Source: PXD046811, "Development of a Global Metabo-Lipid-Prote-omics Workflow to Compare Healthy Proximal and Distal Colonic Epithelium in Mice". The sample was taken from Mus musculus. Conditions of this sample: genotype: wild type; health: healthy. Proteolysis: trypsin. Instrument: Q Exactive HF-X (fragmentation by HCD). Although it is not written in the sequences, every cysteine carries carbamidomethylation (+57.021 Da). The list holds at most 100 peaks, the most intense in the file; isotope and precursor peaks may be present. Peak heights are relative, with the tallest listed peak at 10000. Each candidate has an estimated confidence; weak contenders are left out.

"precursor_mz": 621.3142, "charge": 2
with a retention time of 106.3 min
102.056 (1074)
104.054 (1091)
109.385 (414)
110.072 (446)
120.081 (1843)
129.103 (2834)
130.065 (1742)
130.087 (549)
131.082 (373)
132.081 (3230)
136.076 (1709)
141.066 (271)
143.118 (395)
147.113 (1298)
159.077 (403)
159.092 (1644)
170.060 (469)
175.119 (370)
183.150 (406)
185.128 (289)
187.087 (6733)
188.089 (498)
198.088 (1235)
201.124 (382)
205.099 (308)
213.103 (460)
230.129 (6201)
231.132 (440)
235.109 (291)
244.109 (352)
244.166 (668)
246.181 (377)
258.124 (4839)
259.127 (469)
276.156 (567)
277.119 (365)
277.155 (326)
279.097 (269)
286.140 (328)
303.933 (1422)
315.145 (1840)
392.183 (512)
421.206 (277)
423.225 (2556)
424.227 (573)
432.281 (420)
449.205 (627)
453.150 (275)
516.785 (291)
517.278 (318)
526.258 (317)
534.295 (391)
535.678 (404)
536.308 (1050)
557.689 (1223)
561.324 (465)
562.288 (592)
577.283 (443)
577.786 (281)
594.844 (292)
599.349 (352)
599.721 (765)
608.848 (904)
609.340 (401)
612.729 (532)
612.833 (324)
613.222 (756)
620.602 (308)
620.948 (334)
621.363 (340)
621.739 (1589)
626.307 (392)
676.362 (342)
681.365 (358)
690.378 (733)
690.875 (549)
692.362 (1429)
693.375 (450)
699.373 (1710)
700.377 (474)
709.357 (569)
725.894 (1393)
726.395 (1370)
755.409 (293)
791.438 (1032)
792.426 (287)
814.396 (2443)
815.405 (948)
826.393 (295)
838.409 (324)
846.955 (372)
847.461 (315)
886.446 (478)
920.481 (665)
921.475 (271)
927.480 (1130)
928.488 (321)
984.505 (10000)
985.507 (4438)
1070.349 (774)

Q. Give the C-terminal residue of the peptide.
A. Lysine, written K.

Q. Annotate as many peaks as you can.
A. 147.113 y(1) +K, 276.156 y(2) +E, 423.225 y(3) +F, 536.308 y(4) +L, 699.373 y(5) +Y, 814.396 y(6) +D, 927.480 y(7) +L, 984.505 y(8) +G, 258.124 b(2) +AW, 315.145 b(3) +G, 129.103 y(1)-H2O, 130.087 y(1)-NH3, 681.365 y(5)-H2O, 577.283 y(9)-NH3 2+, 230.129 a(2), 244.109 int. WG, 277.119 int. FE, 277.155 int. YL, 279.097 int. DY, 286.140 int. GLD, 392.183 int. LDY, 449.205 int. GLDY, 102.056 Imm-E, 120.081 Imm-F, 136.076 Imm-Y, 159.092 Imm-W, 231.132 a(2) isotope, 259.127 b(2) isotope, 424.227 y(3) isotope, 577.786 y(9)-NH3 2+ isotope, 700.377 y(5) isotope, 815.405 y(6) isotope, 928.488 y(7) isotope, 985.507 y(8) isotope

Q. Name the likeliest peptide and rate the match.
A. AWGLDYLFEK
Estimated confidence: 0.99
Could also be: n/a

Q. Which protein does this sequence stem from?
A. Thiopurine S-methyltransferase (Tpmt, O55060), residues 224 to 233.

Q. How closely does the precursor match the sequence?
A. Since the calculated m/z is 621.3137, the error works out to +0.8 ppm.

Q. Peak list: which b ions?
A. b2 and b3.